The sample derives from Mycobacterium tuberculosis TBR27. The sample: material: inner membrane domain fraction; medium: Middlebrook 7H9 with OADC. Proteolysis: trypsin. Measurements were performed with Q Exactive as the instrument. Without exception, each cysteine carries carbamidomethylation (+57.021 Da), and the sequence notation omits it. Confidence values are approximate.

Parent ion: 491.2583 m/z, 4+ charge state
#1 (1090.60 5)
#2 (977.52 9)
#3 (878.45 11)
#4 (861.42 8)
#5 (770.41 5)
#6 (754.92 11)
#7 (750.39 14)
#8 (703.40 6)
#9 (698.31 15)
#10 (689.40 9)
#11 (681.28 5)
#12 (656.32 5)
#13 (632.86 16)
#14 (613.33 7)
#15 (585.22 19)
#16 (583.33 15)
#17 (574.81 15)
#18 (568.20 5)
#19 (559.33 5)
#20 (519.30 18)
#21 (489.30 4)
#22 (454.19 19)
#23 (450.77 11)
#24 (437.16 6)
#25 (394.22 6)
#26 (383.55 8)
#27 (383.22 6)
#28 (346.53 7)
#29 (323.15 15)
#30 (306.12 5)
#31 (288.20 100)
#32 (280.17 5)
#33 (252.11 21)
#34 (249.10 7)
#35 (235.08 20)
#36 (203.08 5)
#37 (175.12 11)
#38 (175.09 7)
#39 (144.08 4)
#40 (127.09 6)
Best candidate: NHAMMLVQHLLDRDLR (prob. 99%)
Modified residues: none | Formula: C83H140N28O23S2 | Bond coverage: 12 of 15 | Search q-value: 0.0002 | From protein: Bacterioferritin BfrB (bfrB, P9WNE5) | Location: 57-72 | Measured neutral mass: 1961.004 Da
Assigned peaks:
#1 (1090.60 5) <unknown>
#2 (977.52 9) <unknown>
#3 (878.45 11) <unknown>
#4 (861.42 8) <unknown>
#5 (770.41 5) <y6-NH3>
#6 (754.92 11) <y12++>
#7 (750.39 14) <unknown>
#8 (703.40 6) <unknown>
#9 (698.31 15) <b6>
#10 (689.40 9) <y11++>
#11 (681.28 5) <b6-NH3>
#12 (656.32 5) <unknown>
#13 (632.86 16) <y10++>
#14 (613.33 7) <unknown>
#15 (585.22 19) <b5>
#16 (583.33 15) <y9++>
#17 (574.81 15) <y9-NH3++>
#18 (568.20 5) <b5-NH3>
#19 (559.33 5) <y4>
#20 (519.30 18) <y8++>
#21 (489.30 4) <unknown>
#22 (454.19 19) <b4>
#23 (450.77 11) <y7++>
#24 (437.16 6) <b4-NH3>
#25 (394.22 6) <y6++>
#26 (383.55 8) <unknown>
#27 (383.22 6) <unknown>
#28 (346.53 7) <y8+++>
#29 (323.15 15) <b3>
#30 (306.12 5) <b3-NH3>
#31 (288.20 100) <y2>
#32 (280.17 5) <y4++>
#33 (252.11 21) <b2>
#34 (249.10 7) <unknown>
#35 (235.08 20) <b2-NH3>
#36 (203.08 5) <AM internal>
#37 (175.12 11) <y1>
#38 (175.09 7) <AM-CO internal>
#39 (144.08 4) <unknown>
#40 (127.09 6) <unknown>